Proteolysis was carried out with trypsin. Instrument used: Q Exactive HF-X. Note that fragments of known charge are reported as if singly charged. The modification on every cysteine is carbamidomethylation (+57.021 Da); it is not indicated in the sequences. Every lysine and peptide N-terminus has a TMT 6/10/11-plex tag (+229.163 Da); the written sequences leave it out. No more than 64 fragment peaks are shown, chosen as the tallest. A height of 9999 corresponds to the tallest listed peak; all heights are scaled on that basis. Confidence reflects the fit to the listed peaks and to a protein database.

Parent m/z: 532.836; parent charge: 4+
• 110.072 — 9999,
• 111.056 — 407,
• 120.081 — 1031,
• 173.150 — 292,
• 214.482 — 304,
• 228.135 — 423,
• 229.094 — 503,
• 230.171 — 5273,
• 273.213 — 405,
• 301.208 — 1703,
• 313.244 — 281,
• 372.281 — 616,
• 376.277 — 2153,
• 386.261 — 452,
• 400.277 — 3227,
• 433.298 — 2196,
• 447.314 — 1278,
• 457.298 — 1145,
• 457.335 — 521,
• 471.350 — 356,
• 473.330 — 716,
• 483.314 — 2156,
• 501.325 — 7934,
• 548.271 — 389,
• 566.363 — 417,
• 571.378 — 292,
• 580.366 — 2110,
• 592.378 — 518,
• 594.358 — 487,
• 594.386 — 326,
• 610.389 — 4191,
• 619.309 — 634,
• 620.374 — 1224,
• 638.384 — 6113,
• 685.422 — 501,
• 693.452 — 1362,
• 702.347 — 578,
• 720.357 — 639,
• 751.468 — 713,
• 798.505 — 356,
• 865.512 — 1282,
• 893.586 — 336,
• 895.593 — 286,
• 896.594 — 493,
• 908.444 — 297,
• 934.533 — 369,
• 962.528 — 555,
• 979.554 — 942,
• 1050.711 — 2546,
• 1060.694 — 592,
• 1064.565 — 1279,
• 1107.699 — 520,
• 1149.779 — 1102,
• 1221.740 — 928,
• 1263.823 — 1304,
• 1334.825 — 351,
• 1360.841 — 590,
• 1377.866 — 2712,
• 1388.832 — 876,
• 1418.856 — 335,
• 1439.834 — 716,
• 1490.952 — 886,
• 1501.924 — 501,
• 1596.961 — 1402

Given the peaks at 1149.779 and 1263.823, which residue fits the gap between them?
The spacing of 114.044 matches asparagine (N), whose residue mass is 114.043.

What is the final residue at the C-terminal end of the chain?
K, that is, lysine.

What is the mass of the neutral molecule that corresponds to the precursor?
In daltons, 2127.315, from (m/z − 1.00728) × 4.

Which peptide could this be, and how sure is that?
AVTHLNNVKLFGK
Confidence in the match: very strong, 99%
Also possible: none close

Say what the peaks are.
110.072: immonium H, 501.325: b(3), 638.384: b(4), 230.171: intact tag, 610.389: a(4), 400.277: b(2), 1377.866: y(8), 1050.711: y(5), 433.298: y(2), 483.314: b(3)-18, 376.277: y(1), 580.366: y(3), 301.208: b(1), 693.452: y(4), 1263.823: y(7), 865.512: b(6), 620.374: b(4)-18, 1149.779: y(6), 120.081: immonium F, 979.554: b(7), 1490.952: y(9), 473.330: a(3), 751.468: b(5), 372.281: a(2), 1360.841: y(8)-17, 962.528: b(7)-17, 457.335: VK internal, 229.094: NN internal, 685.422: NNVK internal, 228.135: LN internal, 273.213: a(1), 471.350: KL internal, 1418.856: b(9)-17, 571.378: NVK internal

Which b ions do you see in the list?
b1, b2, b3, b4, b5, b6 and b7.

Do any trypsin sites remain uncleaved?
The peptide has 1, after K9.

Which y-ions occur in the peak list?
y1, y2, y3, y4, y5, y6, y7, y8 and y9.

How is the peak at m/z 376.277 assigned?
The signal at m/z 376.277 is annotated y(1): the last residue (K), charge 1+.